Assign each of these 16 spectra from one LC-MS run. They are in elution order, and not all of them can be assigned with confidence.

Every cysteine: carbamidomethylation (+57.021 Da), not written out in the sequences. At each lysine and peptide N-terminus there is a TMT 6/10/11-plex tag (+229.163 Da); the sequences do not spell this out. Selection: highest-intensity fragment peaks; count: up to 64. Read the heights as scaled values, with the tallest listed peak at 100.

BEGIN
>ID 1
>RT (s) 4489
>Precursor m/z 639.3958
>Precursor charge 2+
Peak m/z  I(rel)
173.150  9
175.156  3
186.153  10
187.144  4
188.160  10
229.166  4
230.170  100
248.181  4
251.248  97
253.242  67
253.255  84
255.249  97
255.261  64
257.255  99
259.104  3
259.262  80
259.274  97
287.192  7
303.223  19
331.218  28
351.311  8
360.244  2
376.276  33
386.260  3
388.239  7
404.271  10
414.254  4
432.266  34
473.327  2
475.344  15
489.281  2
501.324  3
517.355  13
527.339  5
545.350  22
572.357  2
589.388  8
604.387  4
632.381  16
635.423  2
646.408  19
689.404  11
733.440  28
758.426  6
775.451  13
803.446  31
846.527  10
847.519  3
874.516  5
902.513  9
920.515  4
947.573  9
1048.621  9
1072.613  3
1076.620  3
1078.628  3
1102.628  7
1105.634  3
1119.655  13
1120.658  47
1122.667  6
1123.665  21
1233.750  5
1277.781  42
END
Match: TTLSGNVK, 99%
Modifications: only the fixed ones
Formula: C50[13C]8H102N12[15N]2O17
Calculated mass: 1276.7756 Da
Matched intensity: 35%
Backbone bonds with an ion: 7 of 7
Order taken from the database: none
Identified fragments: 376.276 -> y1, 475.344 -> y2, 589.388 -> y3, 646.408 -> y4, 733.440 -> y5, 846.527 -> y6, 947.573 -> y7, 331.218 -> b1, 432.266 -> b2, 545.350 -> b3, 632.381 -> b4, 689.404 -> b5, 803.446 -> b6, 902.513 -> b7, 572.357 -> y3-NH3, 414.254 -> b2-H2O, 527.339 -> b3-H2O, 303.223 -> a1, 404.271 -> a2, 517.355 -> a3, 604.387 -> a4, 775.451 -> a6, 874.516 -> a7, 1277.781 -> precursor, 259.104 -> int(SGN), 230.170 -> intact tag

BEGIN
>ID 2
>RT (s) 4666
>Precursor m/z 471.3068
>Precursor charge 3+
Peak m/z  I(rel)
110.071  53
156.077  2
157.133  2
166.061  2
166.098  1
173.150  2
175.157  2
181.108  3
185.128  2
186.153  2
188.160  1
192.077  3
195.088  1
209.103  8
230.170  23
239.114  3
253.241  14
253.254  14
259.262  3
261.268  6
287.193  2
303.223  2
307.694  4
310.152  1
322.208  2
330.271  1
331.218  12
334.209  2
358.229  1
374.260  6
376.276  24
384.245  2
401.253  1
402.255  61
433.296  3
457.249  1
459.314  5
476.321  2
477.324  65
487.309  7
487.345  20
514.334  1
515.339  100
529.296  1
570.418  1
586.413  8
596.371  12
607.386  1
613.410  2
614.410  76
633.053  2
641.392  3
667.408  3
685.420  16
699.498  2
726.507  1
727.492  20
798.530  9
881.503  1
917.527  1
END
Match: TAIVIAHTK, 99%
Modifications: only the fixed ones
Formula: C59[13C]8H116N14[15N]2O16
Calculated mass: 1410.8964 Da
Matched intensity: 86%
Backbone bonds with an ion: 8 of 8
Order taken from the database: none
Identified fragments: 376.276 -> y1, 477.324 -> y2, 307.694 -> y3 2+, 685.420 -> y4, 331.218 -> b1, 402.255 -> b2, 515.339 -> b3, 614.410 -> b4, 727.492 -> b5, 798.530 -> b6, 459.314 -> y2-H2O, 596.371 -> y3-H2O, 667.408 -> y4-H2O, 334.209 -> y4-H2O 2+, 384.245 -> b2-H2O, 303.223 -> a1, 374.260 -> a2, 487.345 -> a3, 586.413 -> a4, 699.498 -> a5, 157.133 -> int(AI-CO), 181.108 -> int(AH-CO), 185.128 -> int(AI), 209.103 -> int(AH), 239.114 -> int(HT), 310.152 -> int(AHT), 110.071 -> Imm-H, 230.170 -> intact tag

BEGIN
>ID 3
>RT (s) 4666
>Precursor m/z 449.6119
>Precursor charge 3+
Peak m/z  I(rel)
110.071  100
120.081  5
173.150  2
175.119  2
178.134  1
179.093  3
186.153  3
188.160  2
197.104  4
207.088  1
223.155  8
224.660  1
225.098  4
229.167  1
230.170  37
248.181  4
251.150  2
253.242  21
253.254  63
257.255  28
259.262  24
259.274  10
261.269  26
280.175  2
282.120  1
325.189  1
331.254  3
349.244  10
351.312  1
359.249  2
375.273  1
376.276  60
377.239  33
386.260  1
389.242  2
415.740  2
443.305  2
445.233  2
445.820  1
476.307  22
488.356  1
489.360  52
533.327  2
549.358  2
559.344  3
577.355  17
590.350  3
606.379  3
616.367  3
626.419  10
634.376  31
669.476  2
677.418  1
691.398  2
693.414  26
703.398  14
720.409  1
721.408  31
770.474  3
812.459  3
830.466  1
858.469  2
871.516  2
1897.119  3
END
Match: FVTGSHIK, 99%
Modifications: only the fixed ones
Formula: C57[13C]8H105N13[15N]2O15
Calculated mass: 1345.8124 Da
Matched intensity: 68%
Backbone bonds with an ion: 7 of 7
Protein match: DNA replication licensing factor MCM2 (MGAL_10B053818, A0A8B6EC17)
Order taken from the database: none
Identified fragments: 376.276 -> y1, 489.360 -> y2, 626.419 -> y3, 770.474 -> y5, 871.516 -> y6, 377.239 -> b1, 476.307 -> b2, 577.355 -> b3, 634.376 -> b4, 721.408 -> b5, 858.469 -> b6, 359.249 -> y1-NH3, 559.344 -> b3-H2O, 616.367 -> b4-H2O, 703.398 -> b5-H2O, 349.244 -> a1, 549.358 -> a3, 606.379 -> a4, 693.414 -> a5, 197.104 -> int(SH-CO), 207.088 -> int(SH-H2O), 223.155 -> int(HI-CO), 225.098 -> int(SH), 251.150 -> int(HI), 282.120 -> int(GSH), 110.071 -> Imm-H, 120.081 -> Imm-F, 230.170 -> intact tag

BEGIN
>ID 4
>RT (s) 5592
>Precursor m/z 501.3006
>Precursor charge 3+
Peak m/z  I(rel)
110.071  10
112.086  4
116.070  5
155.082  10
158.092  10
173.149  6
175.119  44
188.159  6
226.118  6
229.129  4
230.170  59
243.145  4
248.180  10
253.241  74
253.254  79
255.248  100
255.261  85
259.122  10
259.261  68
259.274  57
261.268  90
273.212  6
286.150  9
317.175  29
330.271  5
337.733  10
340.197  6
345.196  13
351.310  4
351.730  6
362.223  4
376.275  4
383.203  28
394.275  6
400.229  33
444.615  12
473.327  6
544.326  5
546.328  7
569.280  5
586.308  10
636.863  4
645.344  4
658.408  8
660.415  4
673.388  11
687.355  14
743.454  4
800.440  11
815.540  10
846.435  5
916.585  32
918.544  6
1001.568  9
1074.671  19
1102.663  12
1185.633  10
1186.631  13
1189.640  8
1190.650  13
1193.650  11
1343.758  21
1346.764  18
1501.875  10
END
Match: DKITWPGAR, 99%
Modifications: only the fixed ones
Formula: C63[13C]8H114N16[15N]2O17
Calculated mass: 1500.8818 Da
Matched intensity: 27%
Backbone bonds with an ion: 6 of 8
Protein match: DnaJ homolog subfamily B member 11 (MGAL_10B002755, A0A8B6DP55)
Order taken from the database: P6-A8
Identified fragments: 175.119 -> y1, 400.229 -> y4, 586.308 -> y5, 687.355 -> y6, 800.440 -> y7, 345.196 -> b1, 351.730 -> b2 2+, 815.540 -> b3, 916.585 -> b4, 1102.663 -> b5, 158.092 -> y1-NH3, 229.129 -> y2-NH3, 286.150 -> y3-NH3, 383.203 -> y4-NH3, 569.280 -> y5-NH3, 1074.671 -> a5, 226.118 -> int(PGA), 112.086 -> Imm-R-NH3, 230.170 -> intact tag

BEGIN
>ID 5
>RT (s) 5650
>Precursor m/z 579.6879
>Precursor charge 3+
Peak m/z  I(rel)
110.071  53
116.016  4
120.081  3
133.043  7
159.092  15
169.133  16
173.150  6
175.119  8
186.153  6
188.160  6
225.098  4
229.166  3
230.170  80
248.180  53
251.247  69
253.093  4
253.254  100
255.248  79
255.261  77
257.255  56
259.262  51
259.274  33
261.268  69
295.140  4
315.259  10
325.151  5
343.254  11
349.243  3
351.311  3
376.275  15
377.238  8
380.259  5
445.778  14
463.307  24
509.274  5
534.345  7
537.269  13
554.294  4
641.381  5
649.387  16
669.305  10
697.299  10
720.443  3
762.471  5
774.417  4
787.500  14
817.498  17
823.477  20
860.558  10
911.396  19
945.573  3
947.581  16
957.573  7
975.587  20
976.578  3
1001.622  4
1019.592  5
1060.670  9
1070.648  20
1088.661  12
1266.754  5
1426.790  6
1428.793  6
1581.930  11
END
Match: KAETSLWSK, 90%
Modifications: only the fixed ones
Formula: C71[13C]12H136N15[15N]3O21
Calculated mass: 1736.0441 Da
Matched intensity: 18%
Backbone bonds with an ion: 5 of 8
Protein match: Uncharacterized protein (MGAL_10B032488, A0A8B6H651)
Order taken from the database: K1-E3, T4-S5
Identified fragments: 376.275 -> y1, 463.307 -> y2, 649.387 -> y3, 762.471 -> y4, 787.500 -> b3, 975.587 -> b5, 1088.661 -> b6, 957.573 -> b5-H2O, 1060.670 -> a6, 159.092 -> Imm-W, 230.170 -> intact tag

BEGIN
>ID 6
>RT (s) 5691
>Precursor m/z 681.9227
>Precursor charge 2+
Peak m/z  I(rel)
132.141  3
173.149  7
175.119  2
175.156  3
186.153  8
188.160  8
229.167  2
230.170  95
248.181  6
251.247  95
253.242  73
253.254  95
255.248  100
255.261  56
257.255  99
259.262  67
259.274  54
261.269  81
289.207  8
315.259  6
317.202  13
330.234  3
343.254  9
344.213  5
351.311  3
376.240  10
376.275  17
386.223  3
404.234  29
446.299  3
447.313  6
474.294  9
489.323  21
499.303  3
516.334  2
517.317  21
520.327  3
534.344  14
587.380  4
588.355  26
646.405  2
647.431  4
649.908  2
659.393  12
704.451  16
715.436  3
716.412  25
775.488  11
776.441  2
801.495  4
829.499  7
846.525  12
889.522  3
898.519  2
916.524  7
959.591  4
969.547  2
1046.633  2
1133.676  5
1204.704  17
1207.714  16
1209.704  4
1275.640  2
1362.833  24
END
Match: SSIAAGLSAK, 99%
Modifications: only the fixed ones
Formula: C54[13C]8H109N13[15N]2O18
Calculated mass: 1361.8284 Da
Matched intensity: 31%
Backbone bonds with an ion: 9 of 9
Protein match: Alanine--tRNA ligase (MGAL_10B044432, A0A8B6C9A5)
Order taken from the database: none
Identified fragments: 376.275 -> y1, 447.313 -> y2, 534.344 -> y3, 647.431 -> y4, 704.451 -> y5, 775.488 -> y6, 846.525 -> y7, 1046.633 -> y9, 317.202 -> b1, 404.234 -> b2, 517.317 -> b3, 588.355 -> b4, 659.393 -> b5, 716.412 -> b6, 829.499 -> b7, 916.524 -> b8, 516.334 -> y3-H2O, 344.213 -> y5-NH3 2+, 386.223 -> b2-H2O, 499.303 -> b3-H2O, 898.519 -> b8-H2O, 289.207 -> a1, 376.240 -> a2, 489.323 -> a3, 1362.833 -> precursor, 230.170 -> intact tag

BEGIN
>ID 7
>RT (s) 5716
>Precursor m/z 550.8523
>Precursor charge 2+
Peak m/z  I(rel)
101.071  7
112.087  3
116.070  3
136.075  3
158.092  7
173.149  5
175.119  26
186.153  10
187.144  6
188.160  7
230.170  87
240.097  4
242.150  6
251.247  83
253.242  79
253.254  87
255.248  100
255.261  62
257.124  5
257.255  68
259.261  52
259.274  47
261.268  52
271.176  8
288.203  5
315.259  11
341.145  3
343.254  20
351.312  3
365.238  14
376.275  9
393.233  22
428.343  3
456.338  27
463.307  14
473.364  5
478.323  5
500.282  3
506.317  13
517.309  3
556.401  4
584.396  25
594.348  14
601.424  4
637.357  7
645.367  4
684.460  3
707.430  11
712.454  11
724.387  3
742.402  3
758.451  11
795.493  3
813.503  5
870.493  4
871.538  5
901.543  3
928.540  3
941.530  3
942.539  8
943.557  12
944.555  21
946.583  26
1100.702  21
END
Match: LLQQTLR, 65%; ILQQTLR, 20%; LIQQTIR, 5%
Identified fragments (first sequence): 175.119 -> y1, 288.203 -> y2, 517.309 -> y4, 645.367 -> y5, 758.451 -> y6, 343.254 -> b1, 456.338 -> b2, 584.396 -> b3, 712.454 -> b4, 813.503 -> b5, 158.092 -> y1-NH3, 271.176 -> y2-NH3, 500.282 -> y4-NH3, 795.493 -> b5-H2O, 315.259 -> a1, 428.343 -> a2, 556.401 -> a3, 684.460 -> a4, 1100.702 -> precursor, 101.071 -> Imm-Q, 112.087 -> Imm-R-NH3, 230.170 -> intact tag

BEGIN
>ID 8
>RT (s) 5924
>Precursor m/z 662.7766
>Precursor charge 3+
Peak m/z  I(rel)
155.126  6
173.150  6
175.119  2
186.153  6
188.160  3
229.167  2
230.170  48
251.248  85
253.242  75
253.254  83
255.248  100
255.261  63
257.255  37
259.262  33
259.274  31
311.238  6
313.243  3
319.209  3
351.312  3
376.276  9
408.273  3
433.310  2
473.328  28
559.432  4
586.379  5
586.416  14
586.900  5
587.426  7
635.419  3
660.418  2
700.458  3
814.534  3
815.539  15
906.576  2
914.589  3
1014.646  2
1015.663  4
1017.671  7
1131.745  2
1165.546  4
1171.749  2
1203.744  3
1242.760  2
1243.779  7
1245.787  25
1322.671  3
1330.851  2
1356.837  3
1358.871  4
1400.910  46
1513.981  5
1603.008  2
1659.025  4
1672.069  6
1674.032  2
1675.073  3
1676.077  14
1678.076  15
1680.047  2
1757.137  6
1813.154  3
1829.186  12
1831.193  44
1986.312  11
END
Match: KIDKLDLPK, 90%
Modifications: only the fixed ones
Formula: C81[13C]16H168N16[15N]4O22
Calculated mass: 1985.3060 Da
Matched intensity: 21%
Backbone bonds with an ion: 6 of 8
Protein match: VWFD domain-containing protein (MGAL_10B075027, A0A8B6DL53)
Order taken from the database: I2-D3, L5-D6
Identified fragments: 376.276 -> y1, 473.328 -> y2, 586.416 -> y3, 814.534 -> y5, 700.458 -> y8 2+, 587.426 -> b1, 815.539 -> b3, 408.273 -> b3 2+, 586.900 -> b4 2+, 1400.910 -> b6, 1513.981 -> b7, 559.432 -> a1, 1986.312 -> precursor, 230.170 -> intact tag

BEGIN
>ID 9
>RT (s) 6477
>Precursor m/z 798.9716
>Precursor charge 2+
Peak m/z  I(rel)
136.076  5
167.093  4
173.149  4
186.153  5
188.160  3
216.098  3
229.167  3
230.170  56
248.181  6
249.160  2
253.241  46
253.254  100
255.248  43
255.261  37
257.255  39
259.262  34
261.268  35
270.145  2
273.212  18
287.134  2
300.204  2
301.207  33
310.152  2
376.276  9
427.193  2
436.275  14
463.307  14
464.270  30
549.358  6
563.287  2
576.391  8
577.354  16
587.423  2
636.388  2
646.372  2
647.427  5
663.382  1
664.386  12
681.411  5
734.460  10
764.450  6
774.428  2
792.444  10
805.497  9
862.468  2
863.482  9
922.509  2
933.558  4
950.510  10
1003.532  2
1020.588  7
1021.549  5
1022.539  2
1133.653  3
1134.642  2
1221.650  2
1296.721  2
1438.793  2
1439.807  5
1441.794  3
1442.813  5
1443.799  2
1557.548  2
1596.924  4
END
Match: AYLSQASALSK, 99%
Modifications: only the fixed ones
Formula: C66[13C]8H123N15[15N]2O21
Calculated mass: 1595.9289 Da
Matched intensity: 43%
Backbone bonds with an ion: 10 of 10
Protein match: Multifunctional protein CAD (MGAL_10B027327, A0A8B6FPV1)
Order taken from the database: none
Identified fragments: 376.276 -> y1, 463.307 -> y2, 576.391 -> y3, 647.427 -> y4, 734.460 -> y5, 805.497 -> y6, 933.558 -> y7, 1020.588 -> y8, 301.207 -> b1, 464.270 -> b2, 577.354 -> b3, 664.386 -> b4, 792.444 -> b5, 863.482 -> b6, 950.510 -> b7, 1021.549 -> b8, 1134.642 -> b9, 646.372 -> b4-H2O, 774.428 -> b5-H2O, 1003.532 -> b8-H2O, 273.212 -> a1, 436.275 -> a2, 549.358 -> a3, 636.388 -> a4, 764.450 -> a5, 1596.924 -> precursor, 287.134 -> int(SQA), 136.076 -> Imm-Y, 230.170 -> intact tag

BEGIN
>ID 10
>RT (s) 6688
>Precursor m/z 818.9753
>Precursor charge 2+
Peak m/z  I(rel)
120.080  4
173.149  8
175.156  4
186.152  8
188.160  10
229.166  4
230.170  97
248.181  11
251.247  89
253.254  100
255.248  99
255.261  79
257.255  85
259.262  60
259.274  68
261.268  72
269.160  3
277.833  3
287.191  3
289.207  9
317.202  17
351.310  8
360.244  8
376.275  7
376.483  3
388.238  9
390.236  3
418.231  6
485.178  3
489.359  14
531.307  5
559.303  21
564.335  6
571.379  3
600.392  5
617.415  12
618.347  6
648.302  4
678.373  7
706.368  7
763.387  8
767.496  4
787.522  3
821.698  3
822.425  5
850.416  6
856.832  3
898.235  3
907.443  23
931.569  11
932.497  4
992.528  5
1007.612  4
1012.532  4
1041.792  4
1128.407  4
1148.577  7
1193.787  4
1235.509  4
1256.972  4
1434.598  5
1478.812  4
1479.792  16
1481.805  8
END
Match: SAGNFGSGIQKL, 99%
Modifications: only the fixed ones
Formula: C67[13C]8H123N17[15N]2O21
Calculated mass: 1635.9350 Da
Matched intensity: 25%
Backbone bonds with an ion: 9 of 11
Protein match: Tetraspanin (MGAL_10B020268, A0A8B6F9D7)
Order taken from the database: G3-N4, K11-L12
Identified fragments: 489.359 -> y2, 617.415 -> y3, 787.522 -> y5, 931.569 -> y7, 317.202 -> b1, 388.238 -> b2, 559.303 -> b4, 706.368 -> b5, 763.387 -> b6, 850.416 -> b7, 907.443 -> b8, 1148.577 -> b10, 600.392 -> y3-NH3, 531.307 -> y8-NH3 2+, 289.207 -> a1, 360.244 -> a2, 678.373 -> a5, 822.425 -> a7, 120.080 -> Imm-F, 230.170 -> intact tag

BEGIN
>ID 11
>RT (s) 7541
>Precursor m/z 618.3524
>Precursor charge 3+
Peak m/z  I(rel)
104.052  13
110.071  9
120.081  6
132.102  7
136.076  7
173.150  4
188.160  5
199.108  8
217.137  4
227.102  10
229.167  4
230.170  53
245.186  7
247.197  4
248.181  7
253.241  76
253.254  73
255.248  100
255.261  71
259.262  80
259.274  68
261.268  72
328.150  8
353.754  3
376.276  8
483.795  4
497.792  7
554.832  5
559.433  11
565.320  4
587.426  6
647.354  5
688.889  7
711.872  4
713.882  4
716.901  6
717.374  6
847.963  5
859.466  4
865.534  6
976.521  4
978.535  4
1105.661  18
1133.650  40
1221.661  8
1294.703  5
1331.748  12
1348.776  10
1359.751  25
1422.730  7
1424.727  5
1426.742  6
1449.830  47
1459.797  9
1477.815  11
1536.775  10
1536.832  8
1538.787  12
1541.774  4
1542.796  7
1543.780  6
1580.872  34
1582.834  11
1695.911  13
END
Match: KFMERPETMLL, 90%
Modifications: only the fixed ones
Formula: C78[13C]8H143N17[15N]2O21S2
Calculated mass: 1852.0356 Da
Matched intensity: 23%
Backbone bonds with an ion: 7 of 10
Protein match: Acetyltransferase component of pyruvate dehydrogenase complex (MGAL_10B087080, A0A8B6D7A5)
Order taken from the database: F2-M3, R5-E7
Identified fragments: 132.102 -> y1, 245.186 -> y2, 859.466 -> y7, 587.426 -> b1, 865.534 -> b3, 497.792 -> b4 2+, 688.889 -> b7 2+, 1477.815 -> b8, 1133.650 -> b5-NH3, 1359.751 -> b7-NH3, 1459.797 -> b8-H2O, 559.433 -> a1, 1449.830 -> a8, 104.052 -> Imm-M, 120.081 -> Imm-F, 230.170 -> intact tag

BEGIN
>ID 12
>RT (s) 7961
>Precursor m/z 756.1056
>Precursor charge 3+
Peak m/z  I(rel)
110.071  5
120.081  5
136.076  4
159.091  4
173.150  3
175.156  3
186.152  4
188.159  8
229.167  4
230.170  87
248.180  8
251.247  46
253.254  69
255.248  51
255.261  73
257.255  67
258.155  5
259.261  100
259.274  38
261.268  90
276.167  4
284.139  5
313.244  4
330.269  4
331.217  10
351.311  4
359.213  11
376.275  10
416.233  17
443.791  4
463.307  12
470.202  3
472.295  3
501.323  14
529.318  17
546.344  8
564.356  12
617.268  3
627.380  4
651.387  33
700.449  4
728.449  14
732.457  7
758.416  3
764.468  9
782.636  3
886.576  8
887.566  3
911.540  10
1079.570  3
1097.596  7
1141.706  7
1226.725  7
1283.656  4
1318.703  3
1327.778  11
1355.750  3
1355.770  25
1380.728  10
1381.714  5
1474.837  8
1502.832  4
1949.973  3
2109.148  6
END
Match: EGIKPWGEFISTSK, 99%
Modifications: only the fixed ones
Formula: C97[13C]12H171N20[15N]3O28
Calculated mass: 2265.2978 Da
Matched intensity: 34%
Backbone bonds with an ion: 12 of 13
Protein match: PRA1 family protein (MGAL_10B003177, A0A8B6GK38)
Order taken from the database: P5-W6
Identified fragments: 376.275 -> y1, 463.307 -> y2, 564.356 -> y3, 651.387 -> y4, 764.468 -> y5, 911.540 -> y6, 1097.596 -> y8, 1380.728 -> y10, 359.213 -> b1, 416.233 -> b2, 529.318 -> b3, 886.576 -> b4, 443.791 -> b4 2+, 1226.725 -> b7, 1355.770 -> b8, 1502.832 -> b9, 546.344 -> y3-H2O, 331.217 -> a1, 501.323 -> a3, 1327.778 -> a8, 1474.837 -> a9, 470.202 -> int(PWGE), 617.268 -> int(PWGEF), 120.081 -> Imm-F, 159.091 -> Imm-W, 230.170 -> intact tag

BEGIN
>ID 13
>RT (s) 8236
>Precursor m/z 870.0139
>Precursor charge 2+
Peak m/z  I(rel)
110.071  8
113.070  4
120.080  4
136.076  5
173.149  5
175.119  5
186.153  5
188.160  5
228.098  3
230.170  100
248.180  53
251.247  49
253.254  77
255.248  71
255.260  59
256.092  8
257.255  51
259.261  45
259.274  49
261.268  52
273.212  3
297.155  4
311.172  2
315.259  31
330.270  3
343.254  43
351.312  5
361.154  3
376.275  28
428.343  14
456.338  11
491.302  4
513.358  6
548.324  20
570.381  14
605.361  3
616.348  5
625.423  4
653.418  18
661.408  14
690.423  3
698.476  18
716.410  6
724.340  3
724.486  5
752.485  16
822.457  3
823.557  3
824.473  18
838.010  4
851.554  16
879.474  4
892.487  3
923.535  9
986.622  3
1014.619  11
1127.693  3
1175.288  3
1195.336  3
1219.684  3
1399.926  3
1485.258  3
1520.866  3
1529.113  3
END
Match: LIGGM(ox)VVYIGDK, 99%
Modifications: oxidation on M5
Formula: C74[13C]8H137N15[15N]2O21S
Calculated mass: 1738.0105 Da
Matched intensity: 37%
Backbone bonds with an ion: 10 of 11
Protein match: Oligomycin sensitivity conferral protein (MGAL_10B052237, A0A8B6F8A8)
Order taken from the database: M5-V6
Identified fragments: 376.275 -> y1, 491.302 -> y2, 548.324 -> y3, 661.408 -> y4, 824.473 -> y5, 923.535 -> y6, 343.254 -> b1, 456.338 -> b2, 513.358 -> b3, 570.381 -> b4, 1219.684 -> y10-CH4SO, 653.418 -> b5-CH4SO, 752.485 -> b6-CH4SO, 851.554 -> b7-CH4SO, 1014.619 -> b8-CH4SO, 315.259 -> a1, 428.343 -> a2, 838.010 -> precursor-CH4SO 2+, 361.154 -> int(GGM(ox)V), 136.076 -> Imm-Y, 230.170 -> intact tag

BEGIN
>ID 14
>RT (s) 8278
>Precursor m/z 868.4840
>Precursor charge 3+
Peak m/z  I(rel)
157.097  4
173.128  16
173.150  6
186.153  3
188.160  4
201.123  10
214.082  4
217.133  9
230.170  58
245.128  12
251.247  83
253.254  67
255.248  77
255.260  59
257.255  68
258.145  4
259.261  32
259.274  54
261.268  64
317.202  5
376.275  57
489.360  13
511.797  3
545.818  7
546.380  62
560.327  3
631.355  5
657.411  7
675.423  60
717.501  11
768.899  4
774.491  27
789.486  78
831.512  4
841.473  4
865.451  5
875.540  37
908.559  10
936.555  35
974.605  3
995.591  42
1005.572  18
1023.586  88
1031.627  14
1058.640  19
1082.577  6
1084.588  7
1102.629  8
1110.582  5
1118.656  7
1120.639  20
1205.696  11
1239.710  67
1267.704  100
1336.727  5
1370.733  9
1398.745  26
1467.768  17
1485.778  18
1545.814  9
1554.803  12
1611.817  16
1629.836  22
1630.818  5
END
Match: SKDFSPFMSSGVTVEGIK, 99%
Modifications: only the fixed ones
Formula: C109[13C]12H194N23[15N]3O34S
Calculated mass: 2602.4285 Da
Matched intensity: 61%
Backbone bonds with an ion: 16 of 17
Protein match: Profilin (MGAL_10B041021, A0A8B6FT25)
Order taken from the database: K2-D3
Identified fragments: 376.275 -> y1, 489.360 -> y2, 546.380 -> y3, 675.423 -> y4, 774.491 -> y5, 875.540 -> y6, 974.605 -> y7, 1031.627 -> y8, 1118.656 -> y9, 1205.696 -> y10, 1336.727 -> y11, 317.202 -> b1, 789.486 -> b3, 936.555 -> b4, 1023.586 -> b5, 1120.639 -> b6, 1267.704 -> b7, 1398.745 -> b8, 1485.778 -> b9, 1629.836 -> b11, 657.411 -> y4-H2O, 1005.572 -> b5-H2O, 1102.629 -> b6-H2O, 1467.768 -> b9-H2O, 1554.803 -> b10-H2O, 1611.817 -> b11-H2O, 908.559 -> a4, 995.591 -> a5, 1239.710 -> a7, 157.097 -> int(GV), 173.128 -> int(VT-CO), 201.123 -> int(VT), 217.133 -> int(PF-CO), 245.128 -> int(PF), 258.145 -> int(GVT), 230.170 -> intact tag

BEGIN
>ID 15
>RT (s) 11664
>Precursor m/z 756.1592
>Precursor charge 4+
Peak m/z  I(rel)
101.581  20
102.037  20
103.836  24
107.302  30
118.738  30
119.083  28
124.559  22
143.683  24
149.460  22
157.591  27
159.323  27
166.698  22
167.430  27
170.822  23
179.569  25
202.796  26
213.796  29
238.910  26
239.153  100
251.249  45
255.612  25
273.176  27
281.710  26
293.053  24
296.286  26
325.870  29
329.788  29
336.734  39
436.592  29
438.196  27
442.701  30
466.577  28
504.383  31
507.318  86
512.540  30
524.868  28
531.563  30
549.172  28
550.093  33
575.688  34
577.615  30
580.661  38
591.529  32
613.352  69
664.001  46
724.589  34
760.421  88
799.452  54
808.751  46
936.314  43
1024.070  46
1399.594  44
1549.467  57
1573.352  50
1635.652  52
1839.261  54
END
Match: GSAPAFFDVDPAQGTVSVINQALMK, 60%
Identified fragments: 507.318 -> y2, 613.352 -> b5, 760.421 -> b6

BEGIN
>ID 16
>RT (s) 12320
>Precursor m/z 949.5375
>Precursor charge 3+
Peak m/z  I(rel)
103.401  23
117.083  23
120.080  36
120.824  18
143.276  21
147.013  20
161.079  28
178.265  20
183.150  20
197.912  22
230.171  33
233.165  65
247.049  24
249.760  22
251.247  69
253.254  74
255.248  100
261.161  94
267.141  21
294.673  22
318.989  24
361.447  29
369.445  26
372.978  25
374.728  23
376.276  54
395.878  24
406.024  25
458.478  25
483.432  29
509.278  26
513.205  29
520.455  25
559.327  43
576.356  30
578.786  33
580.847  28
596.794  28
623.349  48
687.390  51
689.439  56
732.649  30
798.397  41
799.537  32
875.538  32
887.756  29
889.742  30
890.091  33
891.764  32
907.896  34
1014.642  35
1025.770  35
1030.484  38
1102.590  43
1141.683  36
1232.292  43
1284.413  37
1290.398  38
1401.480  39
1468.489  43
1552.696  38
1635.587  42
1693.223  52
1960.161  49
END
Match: DTIQSNTIQLSPISMLSVIAEK, 90%
Modifications: only the fixed ones
Formula: C119[13C]8H218N28[15N]2O40S
Calculated mass: 2845.5876 Da
Matched intensity: 15%
Backbone bonds with an ion: 7 of 21
Protein match: Obscurin-RhoGEF (MGAL_10B050380, A0A8B6D3Z8)
Order taken from the database: D1-I3, S5-I8, Q9-L16, S17-V18, A20-E21
Identified fragments: 376.276 -> y1, 576.356 -> y3, 689.439 -> y4, 875.538 -> y6, 559.327 -> b3, 687.390 -> b4, 1102.590 -> b8, 230.171 -> intact tag

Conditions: Taxonomy: Mytilus galloprovincialis. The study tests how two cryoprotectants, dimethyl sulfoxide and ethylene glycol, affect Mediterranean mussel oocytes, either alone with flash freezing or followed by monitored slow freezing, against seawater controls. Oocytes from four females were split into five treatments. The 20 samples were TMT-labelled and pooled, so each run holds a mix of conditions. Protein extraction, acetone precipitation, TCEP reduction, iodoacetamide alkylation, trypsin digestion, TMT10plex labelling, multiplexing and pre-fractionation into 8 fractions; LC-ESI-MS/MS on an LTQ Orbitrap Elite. Experimental condition: material: oocytes; multiplexed conditions: seawater control, DMSO 1.5 M, ethylene glycol 1.5 M, each cryoprotectant with flash freezing or monitored slow freezing; fraction: 7. The peptides result from digestion with trypsin. MS used: LTQ Orbitrap Elite.